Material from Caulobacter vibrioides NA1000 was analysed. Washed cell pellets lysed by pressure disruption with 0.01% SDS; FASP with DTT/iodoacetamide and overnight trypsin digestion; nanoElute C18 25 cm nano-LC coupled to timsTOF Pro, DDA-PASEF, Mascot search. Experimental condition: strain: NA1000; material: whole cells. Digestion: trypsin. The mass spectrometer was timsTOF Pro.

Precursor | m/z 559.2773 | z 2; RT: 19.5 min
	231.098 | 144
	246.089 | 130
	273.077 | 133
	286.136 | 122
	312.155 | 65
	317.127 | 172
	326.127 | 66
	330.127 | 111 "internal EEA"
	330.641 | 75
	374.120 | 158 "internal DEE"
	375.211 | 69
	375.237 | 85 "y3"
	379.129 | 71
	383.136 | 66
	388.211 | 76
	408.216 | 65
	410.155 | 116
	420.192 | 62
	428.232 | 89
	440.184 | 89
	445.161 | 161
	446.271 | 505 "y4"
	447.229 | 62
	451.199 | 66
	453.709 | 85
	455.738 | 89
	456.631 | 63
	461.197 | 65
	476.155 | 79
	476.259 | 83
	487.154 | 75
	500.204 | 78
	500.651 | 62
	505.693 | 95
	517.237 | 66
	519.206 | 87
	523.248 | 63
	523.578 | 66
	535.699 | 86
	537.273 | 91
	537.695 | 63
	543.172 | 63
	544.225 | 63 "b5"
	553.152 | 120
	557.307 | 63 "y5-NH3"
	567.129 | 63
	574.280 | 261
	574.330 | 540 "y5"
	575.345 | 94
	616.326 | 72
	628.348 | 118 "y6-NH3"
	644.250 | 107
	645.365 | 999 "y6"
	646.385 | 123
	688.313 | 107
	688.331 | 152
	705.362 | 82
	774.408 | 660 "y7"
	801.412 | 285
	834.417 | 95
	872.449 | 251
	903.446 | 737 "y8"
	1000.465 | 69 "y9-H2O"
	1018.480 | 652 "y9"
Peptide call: VDEEAQALSR
Estimated probability: 99%
Runners-up: none found
Chemical formula: C45H76N14O19; Precursor mass error: -1.0 ppm; Backbone bonds with an ion: 7 of 9; Source protein: 6,7-dimethyl-8-ribityllumazine synthase 2 (ribH2, Q9A8J4); Observed mass: 1116.540 Da; Termini: one end was not made by the enzyme; Order not shown by the fragments: L8-R10